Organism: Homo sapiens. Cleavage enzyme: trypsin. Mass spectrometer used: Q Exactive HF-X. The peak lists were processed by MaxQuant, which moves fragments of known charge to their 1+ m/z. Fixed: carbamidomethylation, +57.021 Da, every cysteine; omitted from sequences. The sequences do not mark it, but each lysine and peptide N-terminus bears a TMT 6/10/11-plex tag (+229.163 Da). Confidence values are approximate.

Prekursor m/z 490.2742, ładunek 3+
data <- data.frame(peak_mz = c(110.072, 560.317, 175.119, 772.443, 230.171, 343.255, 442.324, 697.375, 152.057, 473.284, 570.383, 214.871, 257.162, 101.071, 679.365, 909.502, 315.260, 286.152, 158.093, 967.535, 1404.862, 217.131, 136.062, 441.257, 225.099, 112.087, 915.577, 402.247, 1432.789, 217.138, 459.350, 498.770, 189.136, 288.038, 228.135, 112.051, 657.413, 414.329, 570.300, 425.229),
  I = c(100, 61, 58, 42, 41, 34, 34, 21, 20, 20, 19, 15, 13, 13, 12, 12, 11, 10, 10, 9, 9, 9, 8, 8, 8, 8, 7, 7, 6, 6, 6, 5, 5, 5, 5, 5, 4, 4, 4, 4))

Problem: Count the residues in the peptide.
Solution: Residue count: 11.

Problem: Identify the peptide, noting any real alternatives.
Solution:
1. LVQSDHSAVQR - almost certain

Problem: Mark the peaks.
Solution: imm. Q (101.071), imm. H (110.072), imm. R-NH3 (112.087), y1-NH3+ (158.093), y1+ (175.119), int. HS (225.099), int. VQ (228.135), intact tag (230.171), y2-NH3+ (286.152), a1+ (315.260), b1+ (343.255), y3+ (402.247), a2+ (414.329), b2+ (442.324), y4+ (473.284), b7++ (498.770), y5+ (560.317), b3+ (570.383), b4+ (657.413), y6-H2O+ (679.365), y6+ (697.375), b5+ (772.443), b6+ (909.502)